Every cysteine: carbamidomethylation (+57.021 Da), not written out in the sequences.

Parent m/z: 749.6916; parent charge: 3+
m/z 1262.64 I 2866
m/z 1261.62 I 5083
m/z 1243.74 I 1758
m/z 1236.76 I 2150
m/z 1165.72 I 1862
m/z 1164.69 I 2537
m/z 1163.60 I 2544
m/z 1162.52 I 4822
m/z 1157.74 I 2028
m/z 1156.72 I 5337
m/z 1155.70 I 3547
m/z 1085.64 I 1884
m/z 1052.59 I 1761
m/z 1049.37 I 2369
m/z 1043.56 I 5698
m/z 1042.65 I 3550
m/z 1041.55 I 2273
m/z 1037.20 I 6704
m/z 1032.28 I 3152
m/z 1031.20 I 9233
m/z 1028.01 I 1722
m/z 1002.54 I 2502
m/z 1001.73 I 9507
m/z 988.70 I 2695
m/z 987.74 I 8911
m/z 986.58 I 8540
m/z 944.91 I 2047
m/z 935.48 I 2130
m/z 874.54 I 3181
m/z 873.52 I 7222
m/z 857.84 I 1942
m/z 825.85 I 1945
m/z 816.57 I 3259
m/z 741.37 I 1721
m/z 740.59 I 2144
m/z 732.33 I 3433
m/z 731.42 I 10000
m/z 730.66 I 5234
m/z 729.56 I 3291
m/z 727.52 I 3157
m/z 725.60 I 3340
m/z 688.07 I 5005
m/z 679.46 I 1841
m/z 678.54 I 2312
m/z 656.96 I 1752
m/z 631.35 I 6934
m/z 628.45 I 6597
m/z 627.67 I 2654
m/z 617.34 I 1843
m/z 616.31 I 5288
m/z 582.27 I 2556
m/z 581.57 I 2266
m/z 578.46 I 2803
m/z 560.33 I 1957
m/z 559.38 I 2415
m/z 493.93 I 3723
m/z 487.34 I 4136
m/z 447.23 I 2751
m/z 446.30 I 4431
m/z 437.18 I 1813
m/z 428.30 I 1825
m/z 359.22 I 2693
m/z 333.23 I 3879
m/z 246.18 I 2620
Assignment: DASSDDSAWNLVLQEEQIAR
Conf.: confident, 99%
Molecular formula: C94H147N27O37
Matched intensity: 50%
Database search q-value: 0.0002
Protein match: Peptidase M11 gametolysin domain-containing protein (CHLRE_03g144564v5, A8J363)
Location: 79-98
Organism: Chlamydomonas reinhardtii
Neutral mass: 2246.053 Da
Stretches of unproven order: D1-A2, S4-W9, Q14-E15
Explained peaks: 246.18 y2 +AR; 359.22 y3 +I; 487.34 y4 +Q; 616.31 y5 +E; 873.52 y7 +QE; 437.18 y7²⁺; 986.58 y8 +L; 493.93 y8²⁺; 1085.64 y9 +V; 656.96 y11²⁺ +NL; 987.74 y17²⁺; 1031.20 y18²⁺ +S; 1049.37 b10; 1162.52 b11 +L; 1261.62 b12 +V; 631.35 b12²⁺; 688.07 b13²⁺ +L; 816.57 b15²⁺ +QE; 944.91 b17²⁺ +EQ; 1001.73 b18²⁺ +I; 1037.20 b19²⁺ +A; 1028.01 b19-H2O²⁺; 617.34 y5 iso1; 874.54 y7 iso1; 1163.60 b11 iso1; 1262.64 b12 iso1

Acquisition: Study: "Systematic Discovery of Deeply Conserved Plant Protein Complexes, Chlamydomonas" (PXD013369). The material is from Chlamydomonas reinhardtii. Sample conditions: run type: fraction series; strain: UTEX 2337 (cell wall-less); material: whole cells; extract: nuclear extract (CelLytic PN kit); method: size exclusion fractionation (BioSep-SEC-s4000), Orbitrap Fusion; fraction: 27. Proteins were subjected to digestion with trypsin. Fragments were measured at unit resolution, so match them within 0.5 m/z.